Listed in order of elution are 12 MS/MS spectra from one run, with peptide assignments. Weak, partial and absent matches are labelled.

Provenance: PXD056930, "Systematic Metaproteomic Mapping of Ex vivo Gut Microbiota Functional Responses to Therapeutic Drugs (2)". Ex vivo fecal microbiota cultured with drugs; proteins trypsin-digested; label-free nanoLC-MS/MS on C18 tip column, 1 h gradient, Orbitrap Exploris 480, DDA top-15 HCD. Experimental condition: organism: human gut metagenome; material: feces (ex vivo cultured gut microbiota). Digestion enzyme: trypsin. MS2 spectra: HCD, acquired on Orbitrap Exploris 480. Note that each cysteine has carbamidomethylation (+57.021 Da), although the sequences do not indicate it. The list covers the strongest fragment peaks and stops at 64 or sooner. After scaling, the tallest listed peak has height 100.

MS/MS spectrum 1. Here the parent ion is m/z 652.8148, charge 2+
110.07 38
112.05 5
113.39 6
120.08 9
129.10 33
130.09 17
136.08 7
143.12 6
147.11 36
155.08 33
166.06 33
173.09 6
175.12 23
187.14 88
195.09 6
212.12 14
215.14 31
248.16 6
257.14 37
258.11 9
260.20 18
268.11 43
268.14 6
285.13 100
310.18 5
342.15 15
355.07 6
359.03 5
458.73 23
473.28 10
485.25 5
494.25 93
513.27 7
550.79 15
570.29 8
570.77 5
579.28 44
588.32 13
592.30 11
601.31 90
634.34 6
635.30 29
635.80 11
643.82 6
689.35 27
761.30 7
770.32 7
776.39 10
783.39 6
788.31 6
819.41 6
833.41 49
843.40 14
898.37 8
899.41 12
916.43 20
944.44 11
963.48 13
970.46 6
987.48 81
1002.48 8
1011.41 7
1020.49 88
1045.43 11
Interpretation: FHGGSGSSAQEIK
Estimated confidence: very strong
Modifications: none | Calculated monoisotopic mass: 1303.6157 Da | Mass error: -0.5 ppm | Matched intensity: 35% | Bond coverage: 6 of 12 | Observed mass: 1303.615 Da | Peptide ends: one end was not made by the enzyme
Explained peaks: {"y(1) +K": 147.11, "y(2) +I": 260.20, "y(8)": 819.41, "y(10) +GS": 963.48, "y(11) +G": 1020.49, "y(12)^2 +H": 579.28, "b(2) +FH": 285.13, "b(3) +G": 342.15, "b(11)": 1045.43, "y(1)-H2O": 129.10, "y(1)-NH3": 130.09, "y(11)-H2O": 1002.48, "b(9)-H2O": 770.32, "b(10)-H2O": 898.37, "a(2)": 257.14, "imm. H": 110.07, "imm. F": 120.08}

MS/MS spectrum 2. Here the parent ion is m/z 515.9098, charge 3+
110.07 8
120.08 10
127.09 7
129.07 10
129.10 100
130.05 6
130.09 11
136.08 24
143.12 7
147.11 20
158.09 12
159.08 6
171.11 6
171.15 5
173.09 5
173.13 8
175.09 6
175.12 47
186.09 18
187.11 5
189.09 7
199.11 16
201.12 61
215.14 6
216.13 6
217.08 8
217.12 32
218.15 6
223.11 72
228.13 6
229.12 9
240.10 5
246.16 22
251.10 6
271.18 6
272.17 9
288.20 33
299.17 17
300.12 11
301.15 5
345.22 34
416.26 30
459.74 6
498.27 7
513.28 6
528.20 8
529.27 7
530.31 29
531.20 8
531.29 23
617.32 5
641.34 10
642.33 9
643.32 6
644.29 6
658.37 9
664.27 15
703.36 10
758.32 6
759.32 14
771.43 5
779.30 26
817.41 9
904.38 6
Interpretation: DIKGDN[Deamidated]DEQNAGIR
Estimated confidence: strong
Modifications: deamidation on N6 | Calculated monoisotopic mass: 1544.7067 Da | Mass error: +0.6 ppm | Matched intensity: 35% | Bond coverage: 10 of 13 | Observed mass: 1544.708 Da
Explained peaks: {"y(1) +R": 175.12, "y(2) +I": 288.20, "y(3) +G": 345.22, "y(4) +A": 416.26, "y(5) +N": 530.31, "y(6) +Q": 658.37, "b(2) +DI": 229.12, "b(5) +KGD": 529.27, "b(6) +N[Deamidated]": 644.29, "b(7) +D": 759.32, "y(1)-NH3": 158.09, "y(2)-NH3": 271.18, "y(5)-NH3": 513.28, "y(6)-NH3": 641.34, "b(4)-NH3^2": 199.11, "a(2)": 201.12, "int(KGD)": 301.15}

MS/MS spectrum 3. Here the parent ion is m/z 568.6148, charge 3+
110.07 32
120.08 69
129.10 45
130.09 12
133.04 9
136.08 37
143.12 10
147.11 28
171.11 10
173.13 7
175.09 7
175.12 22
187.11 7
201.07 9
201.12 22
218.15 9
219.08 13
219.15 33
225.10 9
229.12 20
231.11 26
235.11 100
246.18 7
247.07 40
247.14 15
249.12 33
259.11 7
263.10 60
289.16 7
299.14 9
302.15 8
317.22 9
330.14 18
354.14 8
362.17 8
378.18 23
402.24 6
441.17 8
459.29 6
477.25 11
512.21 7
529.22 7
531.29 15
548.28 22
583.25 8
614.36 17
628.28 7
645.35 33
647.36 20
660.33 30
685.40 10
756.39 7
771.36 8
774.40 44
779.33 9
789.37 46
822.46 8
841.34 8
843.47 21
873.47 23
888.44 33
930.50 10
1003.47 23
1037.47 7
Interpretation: EFAASEHSPVVAVCAK isolated at M+2
Estimated confidence: very strong
Modifications: only the fixed ones | Calculated monoisotopic mass: 1700.8192 Da | Matched intensity: 34% | Bond coverage: 8 of 15 | Observed mass: 1702.823 Da (M+2 peak)
Explained peaks: {"y(1) +K": 147.11, "y(2) +A": 218.15, "y(3) +C": 378.18, "y(4) +V": 477.25, "y(5) +A": 548.28, "y(6) +V": 647.36, "y(8) +PV": 843.47, "y(9) +S": 930.50, "y(1)-H2O": 129.10, "y(1)-NH3": 130.09, "y(2)-NH3": 201.12, "b(2)-H2O": 259.11, "b(3)-H2O": 330.14, "b(8)-H2O": 841.34, "b(10)-H2O": 1037.47, "a(2)": 249.12, "int(SEH)": 354.14, "int(SEHS)": 441.17, "imm. H": 110.07, "imm. F": 120.08, "imm. C(cam)": 133.04}

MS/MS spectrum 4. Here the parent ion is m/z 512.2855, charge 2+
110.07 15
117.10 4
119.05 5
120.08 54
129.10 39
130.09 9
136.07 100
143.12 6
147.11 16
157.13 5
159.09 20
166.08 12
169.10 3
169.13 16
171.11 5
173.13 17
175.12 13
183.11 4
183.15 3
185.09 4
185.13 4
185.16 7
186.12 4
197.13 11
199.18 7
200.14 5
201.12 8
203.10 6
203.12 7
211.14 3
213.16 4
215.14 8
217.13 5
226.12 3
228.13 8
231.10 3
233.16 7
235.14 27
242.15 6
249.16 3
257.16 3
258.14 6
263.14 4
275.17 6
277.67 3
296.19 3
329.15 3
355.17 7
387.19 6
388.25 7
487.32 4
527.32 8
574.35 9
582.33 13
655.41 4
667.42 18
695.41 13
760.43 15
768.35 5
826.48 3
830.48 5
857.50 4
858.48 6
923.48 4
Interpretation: VYWSVLQK isolated at M+1
Estimated confidence: strong
Modifications: none | Calculated monoisotopic mass: 1021.5597 Da | Matched intensity: 42% | Bond coverage: 7 of 7 | Observed mass: 1022.556 Da (M+1 peak)
Explained peaks: {"y(1) +K": 147.11, "y(2) +Q": 275.17, "y(3) +L": 388.25, "y(4) +V": 487.32, "y(5) +S": 574.35, "y(6) +W": 760.43, "y(7) +Y": 923.48, "b(2) +VY": 263.14, "y(1)-H2O": 129.10, "y(1)-NH3": 130.09, "y(2)-H2O": 257.16, "y(2)-NH3": 258.14, "a(2)": 235.14, "imm. Y": 136.07, "imm. W": 159.09}

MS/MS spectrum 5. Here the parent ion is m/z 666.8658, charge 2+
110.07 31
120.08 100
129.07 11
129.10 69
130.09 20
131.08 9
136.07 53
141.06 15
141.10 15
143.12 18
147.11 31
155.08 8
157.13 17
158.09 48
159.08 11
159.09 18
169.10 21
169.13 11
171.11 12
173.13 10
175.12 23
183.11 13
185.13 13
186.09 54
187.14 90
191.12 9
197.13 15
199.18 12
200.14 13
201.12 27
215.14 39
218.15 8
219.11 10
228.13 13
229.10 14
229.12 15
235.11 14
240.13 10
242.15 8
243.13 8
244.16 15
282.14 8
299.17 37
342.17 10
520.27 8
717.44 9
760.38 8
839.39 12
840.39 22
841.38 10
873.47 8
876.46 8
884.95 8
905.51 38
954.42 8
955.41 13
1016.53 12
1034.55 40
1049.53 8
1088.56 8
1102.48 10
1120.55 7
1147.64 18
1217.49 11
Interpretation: NALEGMLDTLKK
Estimated confidence: strong
Modifications: none | Calculated monoisotopic mass: 1331.7119 Da | Mass error: +3.9 ppm | Matched intensity: 30% | Bond coverage: 4 of 11 | Observed mass: 1331.717 Da | Peptide ends: one end was not made by the enzyme
Explained peaks: {"y(1) +K": 147.11, "y(8)": 905.51, "y(9) +E": 1034.55, "y(10) +L": 1147.64, "b(2) +NA": 186.09, "b(3) +L": 299.17, "y(1)-H2O": 129.10, "y(1)-NH3": 130.09, "y(9)-H2O": 1016.53, "b(3)-NH3": 282.14, "a(2)": 158.09}

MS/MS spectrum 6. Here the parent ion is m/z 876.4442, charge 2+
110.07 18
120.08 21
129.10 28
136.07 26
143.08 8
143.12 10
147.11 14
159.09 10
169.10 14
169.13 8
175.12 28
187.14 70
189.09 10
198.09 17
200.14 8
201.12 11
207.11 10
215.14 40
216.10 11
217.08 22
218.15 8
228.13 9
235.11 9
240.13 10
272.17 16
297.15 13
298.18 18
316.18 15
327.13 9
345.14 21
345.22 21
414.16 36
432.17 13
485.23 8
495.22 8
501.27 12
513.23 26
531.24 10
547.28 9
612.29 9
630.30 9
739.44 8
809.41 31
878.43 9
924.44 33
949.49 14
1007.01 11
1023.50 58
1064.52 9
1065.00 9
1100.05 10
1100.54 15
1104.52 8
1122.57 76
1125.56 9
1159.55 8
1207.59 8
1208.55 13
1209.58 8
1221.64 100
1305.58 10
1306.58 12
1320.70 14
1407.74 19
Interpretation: SEQSVVVVDSVYDAVR
Estimated confidence: very strong
Modifications: none | Calculated monoisotopic mass: 1750.8737 Da | Mass error: +0.1 ppm | Matched intensity: 51% | Bond coverage: 10 of 15 | Observed mass: 1750.874 Da | Peptide ends: one end was not made by the enzyme
Explained peaks: {"y(1) +R": 175.12, "y(3) +AV": 345.22, "y(7)": 809.41, "y(8) +D": 924.44, "y(9) +V": 1023.50, "y(10) +V": 1122.57, "y(11) +V": 1221.64, "y(12) +V": 1320.70, "y(13) +S": 1407.74, "b(2) +SE": 217.08, "b(3) +Q": 345.14, "b(4) +S": 432.17, "b(5) +V": 531.24, "b(6) +V": 630.30, "b(3)-H2O": 327.13, "b(4)-H2O": 414.16, "b(5)-H2O": 513.23, "b(6)-H2O": 612.29, "a(2)": 189.09, "int(QS-H2O)": 198.09, "int(QS)": 216.10, "imm. Y": 136.07}

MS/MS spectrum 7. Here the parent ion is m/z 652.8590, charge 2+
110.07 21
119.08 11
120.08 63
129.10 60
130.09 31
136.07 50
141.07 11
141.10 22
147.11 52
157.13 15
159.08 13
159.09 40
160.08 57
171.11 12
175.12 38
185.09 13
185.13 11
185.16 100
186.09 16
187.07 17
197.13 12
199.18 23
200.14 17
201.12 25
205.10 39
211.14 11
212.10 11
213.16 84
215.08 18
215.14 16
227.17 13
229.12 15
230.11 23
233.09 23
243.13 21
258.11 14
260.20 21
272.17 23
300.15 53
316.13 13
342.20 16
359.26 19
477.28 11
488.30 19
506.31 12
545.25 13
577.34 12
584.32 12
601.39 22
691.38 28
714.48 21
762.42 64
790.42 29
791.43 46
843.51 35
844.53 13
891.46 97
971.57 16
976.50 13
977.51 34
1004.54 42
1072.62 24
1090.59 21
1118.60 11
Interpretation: ADLLEANAAIFR isolated at M+1
Estimated confidence: very strong
Modifications: none | Calculated monoisotopic mass: 1302.6932 Da | Matched intensity: 26% | Bond coverage: 8 of 11 | Observed mass: 1303.703 Da (M+1 peak)
Explained peaks: {"y(1) +R": 175.12, "y(4) +AIF": 506.31, "y(5) +A": 577.34, "y(6) +N": 691.38, "y(7) +A": 762.42, "y(8) +E": 891.46, "y(9) +L": 1004.54, "b(2) +AD": 187.07, "b(3) +L": 300.15, "a(2)": 159.08, "int(DLL)": 342.20, "imm. F": 120.08}

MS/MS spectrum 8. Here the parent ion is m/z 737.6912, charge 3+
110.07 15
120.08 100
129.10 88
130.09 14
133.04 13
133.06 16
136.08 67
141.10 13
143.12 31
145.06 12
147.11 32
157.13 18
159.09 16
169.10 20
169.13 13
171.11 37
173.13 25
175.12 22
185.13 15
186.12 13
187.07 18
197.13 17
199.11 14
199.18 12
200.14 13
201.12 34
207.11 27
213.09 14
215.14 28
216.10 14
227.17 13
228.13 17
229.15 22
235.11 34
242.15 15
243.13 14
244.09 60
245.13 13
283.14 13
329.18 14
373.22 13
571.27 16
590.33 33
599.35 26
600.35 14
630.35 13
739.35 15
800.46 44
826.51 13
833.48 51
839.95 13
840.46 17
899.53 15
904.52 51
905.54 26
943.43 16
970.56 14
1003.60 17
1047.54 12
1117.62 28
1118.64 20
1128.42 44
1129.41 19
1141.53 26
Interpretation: SGETEDSTIADIAVGLNAGQIK plus a sodium ion in place of a proton (+21.982 Da), site not determined
Estimated confidence: weak
Observed mass: 2210.052 Da
Explained peaks: {"y(1) +K": 147.11, "y(6)": 630.35, "y(8) +GL": 800.46, "y(9) +V": 899.53, "y(10) +A": 970.56, "b(2) +SG": 145.06, "b(11)": 1128.42, "y(1)-H2O": 129.10, "y(1)-NH3": 130.09}

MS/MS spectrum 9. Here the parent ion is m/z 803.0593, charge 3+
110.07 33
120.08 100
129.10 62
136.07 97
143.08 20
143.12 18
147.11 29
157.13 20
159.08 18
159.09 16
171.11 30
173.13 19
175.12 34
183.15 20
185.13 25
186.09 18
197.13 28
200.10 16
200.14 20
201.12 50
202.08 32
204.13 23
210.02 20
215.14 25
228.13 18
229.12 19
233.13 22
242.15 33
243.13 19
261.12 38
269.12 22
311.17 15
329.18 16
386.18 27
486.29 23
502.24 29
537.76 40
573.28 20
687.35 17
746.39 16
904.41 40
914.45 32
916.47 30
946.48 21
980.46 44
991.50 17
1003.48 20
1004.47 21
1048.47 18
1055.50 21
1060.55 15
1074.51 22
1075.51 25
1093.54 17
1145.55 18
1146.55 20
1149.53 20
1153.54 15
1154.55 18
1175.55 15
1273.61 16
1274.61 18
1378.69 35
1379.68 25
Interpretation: GAISANSDAEIGDIISEAM[Oxidation]DKVGK
Estimated confidence: strong
Modifications: oxidation on M19 | Calculated monoisotopic mass: 2406.1584 Da | Mass error: -1.0 ppm | Matched intensity: 22% | Bond coverage: 10 of 23 | Observed mass: 2406.156 Da | Peptide ends: one end was not made by the enzyme
Explained peaks: {"y(1) +K": 147.11, "y(2) +G": 204.13, "y(9)": 980.46, "y(10) +I": 1093.54, "y(13) +GDI": 1378.69, "y(14)^2 +I": 746.39, "y(19)^2": 1004.47, "y(23)^2": 1175.55, "b(3) +GAI": 242.15, "b(4) +S": 329.18, "y(1)-H2O": 129.10, "y(9)-CH4SO": 916.47, "y(21)-H2O^2": 1074.51, "b(4)-H2O": 311.17}

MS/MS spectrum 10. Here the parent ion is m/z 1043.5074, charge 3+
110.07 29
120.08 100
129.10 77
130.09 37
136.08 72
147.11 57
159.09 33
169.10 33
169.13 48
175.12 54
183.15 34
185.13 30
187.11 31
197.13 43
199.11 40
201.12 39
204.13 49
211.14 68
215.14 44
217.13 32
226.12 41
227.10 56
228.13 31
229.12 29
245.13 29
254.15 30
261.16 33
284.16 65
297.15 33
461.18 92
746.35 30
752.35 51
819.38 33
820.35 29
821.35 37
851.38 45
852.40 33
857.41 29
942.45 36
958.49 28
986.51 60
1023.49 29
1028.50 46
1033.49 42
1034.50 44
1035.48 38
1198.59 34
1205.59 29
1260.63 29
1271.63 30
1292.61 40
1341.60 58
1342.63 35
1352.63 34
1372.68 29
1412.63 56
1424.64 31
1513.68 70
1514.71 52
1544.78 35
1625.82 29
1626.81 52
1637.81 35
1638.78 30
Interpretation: IETDHGVPTTPDEVMIVSGSQQALDM[Oxidation]IAR isolated at M+2
Estimated confidence: weak
Observed mass: 3127.500 Da (M+2 peak)
Explained peaks: {"y(1) +R": 175.12, "y(11)": 1205.59, "y(12) +S": 1292.61, "b(7)": 752.35, "b(14)^2": 746.35, "b(20)^2": 1033.49, "y(4)-NH3^2": 245.13, "a(2)": 215.14, "imm. H": 110.07}

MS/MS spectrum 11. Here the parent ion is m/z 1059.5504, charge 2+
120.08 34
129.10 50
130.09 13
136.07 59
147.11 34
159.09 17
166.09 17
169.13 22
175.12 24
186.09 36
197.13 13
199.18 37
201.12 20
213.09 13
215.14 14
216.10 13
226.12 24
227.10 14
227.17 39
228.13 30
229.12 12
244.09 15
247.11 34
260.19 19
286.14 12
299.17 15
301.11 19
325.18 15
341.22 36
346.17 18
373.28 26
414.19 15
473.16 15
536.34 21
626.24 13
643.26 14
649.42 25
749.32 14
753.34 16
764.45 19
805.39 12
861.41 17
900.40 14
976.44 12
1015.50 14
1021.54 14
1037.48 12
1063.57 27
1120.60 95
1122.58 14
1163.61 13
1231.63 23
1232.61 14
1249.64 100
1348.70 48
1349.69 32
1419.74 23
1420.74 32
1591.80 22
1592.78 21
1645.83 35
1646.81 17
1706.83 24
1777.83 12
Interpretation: no reliable match
Observed mass: 2117.086 Da

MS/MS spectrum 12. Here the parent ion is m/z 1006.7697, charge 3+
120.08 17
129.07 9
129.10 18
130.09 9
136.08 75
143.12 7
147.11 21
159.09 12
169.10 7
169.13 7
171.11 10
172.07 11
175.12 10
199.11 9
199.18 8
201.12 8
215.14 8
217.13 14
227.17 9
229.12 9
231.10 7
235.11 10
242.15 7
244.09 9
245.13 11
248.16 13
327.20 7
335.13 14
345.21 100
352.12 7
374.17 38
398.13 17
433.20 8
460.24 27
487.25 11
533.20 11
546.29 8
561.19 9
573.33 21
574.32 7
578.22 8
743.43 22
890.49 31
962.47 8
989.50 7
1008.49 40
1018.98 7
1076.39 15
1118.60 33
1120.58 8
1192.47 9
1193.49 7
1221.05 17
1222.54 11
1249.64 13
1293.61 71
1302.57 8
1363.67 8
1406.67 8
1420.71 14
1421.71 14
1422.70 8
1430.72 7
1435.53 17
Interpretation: AGDGNYGYNAATEEYGNMIDFGILDPTK + a sodium ion in place of a proton (+21.982 Da) (site open)
Estimated confidence: strong
Observed mass: 3017.287 Da
Explained peaks: {"y(1) +K": 147.11, "y(2) +T": 248.16, "y(3) +P": 345.21, "y(4) +D": 460.24, "y(5) +L": 573.33, "y(7) +GI": 743.43, "y(8) +F": 890.49, "y(10) +ID": 1118.60, "y(11) +M": 1249.64, "y(13) +GN": 1420.71, "y(22)^2": 1221.05, "y(23)^2 +Y": 1302.57, "b(2) +AG": 129.07, "b(3) +D": 244.09, "b(6) +GNY": 578.22, "b(14)": 1435.53, "y(1)-H2O": 129.10, "y(1)-NH3": 130.09, "y(3)-H2O": 327.20, "b(5)-NH3": 398.13, "b(6)-NH3": 561.19, "int(GI-CO)": 143.12, "int(GI)": 171.11, "int(GN)": 172.07, "int(PT)": 199.11, "int(IL-CO)": 199.18, "int(ID-CO)": 201.12, "int(IL)": 227.17, "int(ID)": 229.12, "int(GNY)": 335.13, "int(IDFG)": 433.20, "imm. F": 120.08, "imm. Y": 136.08, "y(13) 13C": 1421.71}